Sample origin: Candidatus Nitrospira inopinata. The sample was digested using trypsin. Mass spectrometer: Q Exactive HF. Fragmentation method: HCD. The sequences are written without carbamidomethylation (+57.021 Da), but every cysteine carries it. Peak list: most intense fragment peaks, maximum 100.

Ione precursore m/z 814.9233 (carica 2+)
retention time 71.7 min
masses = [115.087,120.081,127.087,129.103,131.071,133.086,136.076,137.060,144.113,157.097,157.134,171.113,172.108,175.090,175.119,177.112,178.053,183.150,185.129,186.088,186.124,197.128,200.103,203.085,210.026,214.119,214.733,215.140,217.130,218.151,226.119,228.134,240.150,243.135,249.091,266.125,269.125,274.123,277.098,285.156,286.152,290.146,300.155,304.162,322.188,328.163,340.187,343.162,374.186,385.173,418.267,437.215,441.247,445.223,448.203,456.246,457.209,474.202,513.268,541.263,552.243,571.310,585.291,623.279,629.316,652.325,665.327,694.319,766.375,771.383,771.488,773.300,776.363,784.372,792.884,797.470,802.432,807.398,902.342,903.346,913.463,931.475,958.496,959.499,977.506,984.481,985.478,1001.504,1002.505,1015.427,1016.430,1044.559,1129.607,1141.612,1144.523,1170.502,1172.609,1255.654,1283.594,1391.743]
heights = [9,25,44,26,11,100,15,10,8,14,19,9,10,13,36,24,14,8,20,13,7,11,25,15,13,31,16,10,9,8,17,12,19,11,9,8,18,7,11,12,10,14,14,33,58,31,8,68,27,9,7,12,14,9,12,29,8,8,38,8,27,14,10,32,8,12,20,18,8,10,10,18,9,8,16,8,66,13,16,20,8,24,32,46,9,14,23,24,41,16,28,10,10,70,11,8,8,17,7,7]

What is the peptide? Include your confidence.
AMK(carb)NPIEPTADSIAK
Conf.: very likely, 90%

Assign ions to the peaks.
{"y1-H2O+": 129.103, "a2+": 175.090, "b2+": 203.085, "y2+": 218.151, "b3+": 374.186, "y4+": 418.267, "y11++": 571.310, "y8+": 802.432, "y9-H2O+": 913.463, "y9+": 931.475, "y10+": 1044.559, "y11+": 1141.612, "y12+": 1255.654}

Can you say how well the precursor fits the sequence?
m/z calculated: 814.9193. Resulting error: +5.0 ppm.

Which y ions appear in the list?
y2, y4, y8, y9, y10, y11 and y12.